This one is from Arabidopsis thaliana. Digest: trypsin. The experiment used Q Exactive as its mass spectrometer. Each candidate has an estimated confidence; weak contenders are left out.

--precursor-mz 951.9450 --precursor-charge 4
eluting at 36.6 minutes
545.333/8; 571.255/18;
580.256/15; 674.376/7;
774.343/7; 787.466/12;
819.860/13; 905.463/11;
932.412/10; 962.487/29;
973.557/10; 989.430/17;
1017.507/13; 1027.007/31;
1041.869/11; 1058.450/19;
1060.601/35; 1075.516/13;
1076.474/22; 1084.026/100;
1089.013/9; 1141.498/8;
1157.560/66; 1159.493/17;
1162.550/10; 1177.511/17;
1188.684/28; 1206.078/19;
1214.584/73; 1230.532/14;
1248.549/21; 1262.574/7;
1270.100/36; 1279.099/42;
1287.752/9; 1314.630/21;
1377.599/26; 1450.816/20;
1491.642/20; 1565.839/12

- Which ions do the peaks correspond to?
  545.333 → y5
674.376 → y6
787.466 → y7
973.557 → y9
1060.601 → y10
1188.684 → y11
1287.752 → y12
1450.816 → y13
1565.839 → y14
905.463 → y16++
962.487 → y17++
1027.007 → y18++
1084.026 → y19++
1157.560 → y20++
1214.584 → y21++
1279.099 → y22++
1314.630 → y23++
774.343 → b7
932.412 → b9
989.430 → b10
1076.474 → b11
1177.511 → b12
1248.549 → b13
1377.599 → b14
1491.642 → b15
819.860 → b16++
1075.516 → y19-NH3++
1206.078 → y21-NH3++
1270.100 → y22-H2O++
1058.450 → b11-H2O
1159.493 → b12-H2O
580.256 → b12-H2O++
1230.532 → b13-H2O

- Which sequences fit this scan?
  LFSSHSDGTGSTAENFNENDEDYVKSSVLEAVEVK - near certain, 99%

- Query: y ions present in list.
  y5, y6, y7, y9, y10, y11, y12, y13, y14, y16, y17, y18, y19, y20, y21, y22 and y23.

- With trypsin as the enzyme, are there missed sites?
  1, on the C-terminal side of K25.

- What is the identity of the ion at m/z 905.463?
  It is y16++ at m/z 905.463: the last 16 residues (DEDYVKSSVLEAVEVK), charge 2+.